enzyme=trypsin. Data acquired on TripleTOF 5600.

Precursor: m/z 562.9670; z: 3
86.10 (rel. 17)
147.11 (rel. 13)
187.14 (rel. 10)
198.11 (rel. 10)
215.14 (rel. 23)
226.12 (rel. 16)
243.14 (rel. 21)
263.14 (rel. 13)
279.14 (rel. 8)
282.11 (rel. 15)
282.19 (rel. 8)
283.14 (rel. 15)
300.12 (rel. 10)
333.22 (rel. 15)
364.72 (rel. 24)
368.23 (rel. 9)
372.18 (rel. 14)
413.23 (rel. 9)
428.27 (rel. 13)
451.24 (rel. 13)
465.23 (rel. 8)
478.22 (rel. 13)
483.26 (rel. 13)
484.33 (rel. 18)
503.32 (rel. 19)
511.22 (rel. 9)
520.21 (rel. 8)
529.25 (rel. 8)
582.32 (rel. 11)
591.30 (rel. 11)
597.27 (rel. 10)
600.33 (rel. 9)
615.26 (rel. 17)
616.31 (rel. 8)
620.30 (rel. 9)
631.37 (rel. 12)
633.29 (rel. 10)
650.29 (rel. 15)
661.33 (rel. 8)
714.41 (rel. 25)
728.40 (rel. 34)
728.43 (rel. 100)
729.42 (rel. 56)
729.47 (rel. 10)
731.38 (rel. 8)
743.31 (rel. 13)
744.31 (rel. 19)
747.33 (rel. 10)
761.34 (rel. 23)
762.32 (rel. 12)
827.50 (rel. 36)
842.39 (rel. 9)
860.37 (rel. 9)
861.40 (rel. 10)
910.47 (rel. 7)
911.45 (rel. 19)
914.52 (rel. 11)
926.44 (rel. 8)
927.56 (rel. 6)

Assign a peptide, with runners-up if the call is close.
IEESSSQVVPQGISVK (very strong)

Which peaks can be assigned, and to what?
y7 (728.43); y8 (827.50); y7²⁺ (364.72); a2 (215.14); b7 (761.34); b2 (243.14); y5 (503.32); b7-NH3 (744.31); imm. L/I (86.10); b6-H2O (615.26); y3 (333.22); b3 (372.18); PQGIS internal (483.26); y1 (147.11); b7-H2O (743.31); y6 (631.37); b8-H2O (842.39)

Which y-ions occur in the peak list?
y1, y3, y5, y6, y7 and y8.

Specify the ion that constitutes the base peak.
The identity of the m/z 728.43 peak is y7: the last 7 residues (PQGISVK), charge 1+.

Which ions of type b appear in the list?
b2, b3 and b7.

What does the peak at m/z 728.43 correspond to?
The peak at m/z 728.43 belongs to y7, i.e. the last 7 residues (PQGISVK), charge 1+.